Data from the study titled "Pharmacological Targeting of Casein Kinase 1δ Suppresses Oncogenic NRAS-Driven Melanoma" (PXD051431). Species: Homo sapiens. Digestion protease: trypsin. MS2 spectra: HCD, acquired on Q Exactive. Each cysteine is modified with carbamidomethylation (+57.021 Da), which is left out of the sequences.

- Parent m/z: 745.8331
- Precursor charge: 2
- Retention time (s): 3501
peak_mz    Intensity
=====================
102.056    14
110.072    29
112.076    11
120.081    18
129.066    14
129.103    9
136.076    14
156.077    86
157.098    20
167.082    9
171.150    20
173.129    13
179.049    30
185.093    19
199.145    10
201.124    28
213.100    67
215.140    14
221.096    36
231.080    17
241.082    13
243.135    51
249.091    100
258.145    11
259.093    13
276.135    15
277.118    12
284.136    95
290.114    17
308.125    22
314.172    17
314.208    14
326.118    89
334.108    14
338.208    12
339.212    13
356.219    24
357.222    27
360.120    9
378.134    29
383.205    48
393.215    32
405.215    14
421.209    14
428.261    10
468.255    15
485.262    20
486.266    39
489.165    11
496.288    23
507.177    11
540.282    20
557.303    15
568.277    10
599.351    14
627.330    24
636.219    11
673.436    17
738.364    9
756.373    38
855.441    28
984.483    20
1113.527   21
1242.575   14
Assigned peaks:
- immonium E, 102.06
- immonium H, 110.07
- AG internal, 129.07
- y1, 156.08
- b2-CH4SO, 185.09
- y2, 213.10
- a2, 221.10
- b2-H2O, 231.08
- EE-H2O internal, 241.08
- b2, 249.09
- EE internal, 259.09
- y3, 284.14
- y6++, 314.17
- b3-H2O, 360.12
- b3, 378.13
- y4, 383.21
- b4-H2O, 489.17
- y5, 496.29
- b4, 507.18
- y6, 627.33
- b5, 636.22
- y7-H2O, 738.36
- y7, 756.37
- y8, 855.44
- y9, 984.48
- y10, 1113.53
- y11, 1242.58
Leading candidate: M(+15.99)TEEEVEMLVAGH - 99%
PTMs: oxidation on M1 | Share of listed intensity explained: 53% | Cleavages seen: 11 of 12 | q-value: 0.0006 | Protein: Myosin light polypeptide 6 (MYL6, P60660) | Position in protein: 120-132 | Precursor neutral mass: 1489.652 Da | Peptide ends: one end was not made by the enzyme